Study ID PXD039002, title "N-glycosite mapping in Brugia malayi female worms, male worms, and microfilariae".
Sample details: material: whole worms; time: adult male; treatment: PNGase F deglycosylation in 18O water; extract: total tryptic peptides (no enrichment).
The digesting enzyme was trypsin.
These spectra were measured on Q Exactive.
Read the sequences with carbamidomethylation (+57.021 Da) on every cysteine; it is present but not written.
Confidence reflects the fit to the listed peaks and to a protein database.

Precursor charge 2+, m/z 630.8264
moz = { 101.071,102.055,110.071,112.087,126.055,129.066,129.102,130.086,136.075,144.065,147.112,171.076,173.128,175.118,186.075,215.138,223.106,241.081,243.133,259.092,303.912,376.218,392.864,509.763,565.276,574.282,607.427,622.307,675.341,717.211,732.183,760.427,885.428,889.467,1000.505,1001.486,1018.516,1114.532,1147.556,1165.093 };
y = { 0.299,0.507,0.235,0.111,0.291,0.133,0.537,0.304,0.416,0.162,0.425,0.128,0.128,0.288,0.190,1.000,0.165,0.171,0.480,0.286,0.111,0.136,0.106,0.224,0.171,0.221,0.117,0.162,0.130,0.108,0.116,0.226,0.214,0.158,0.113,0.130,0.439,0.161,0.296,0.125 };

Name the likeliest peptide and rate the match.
{"IEEELRDTQK": 0.99}

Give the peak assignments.
y1 = 147.11 | y3 = 376.22 | y6 = 760.43 | y7 = 889.47 | y8 = 1018.52 | y8++ = 509.76 | y9 = 1147.56 | y9++ = 574.28 | b2 = 243.13 | b7 = 885.43 | b9 = 1114.53 | y1-H2O = 129.10 | y1-NH3 = 130.09 | y8-H2O = 1000.51 | y8-NH3 = 1001.49 | y9-H2O++ = 565.28 | a2 = 215.14 | p-NH3++ = 622.31 | EE-H2O internal = 241.08 | EE internal = 259.09 | Q immonium = 101.07 | E immonium = 102.06 | R-NH3 immonium = 112.09

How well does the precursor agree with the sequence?
The mass error is +2.0 ppm, as the calculated m/z is 630.8251.

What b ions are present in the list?
b2, b7 and b9.

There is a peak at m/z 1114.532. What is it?
The peak at m/z 1114.532 comes from b9, that is, the first 9 residues (IEEELRDTQ), charge 1+.

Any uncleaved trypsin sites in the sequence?
missed=1; after R6.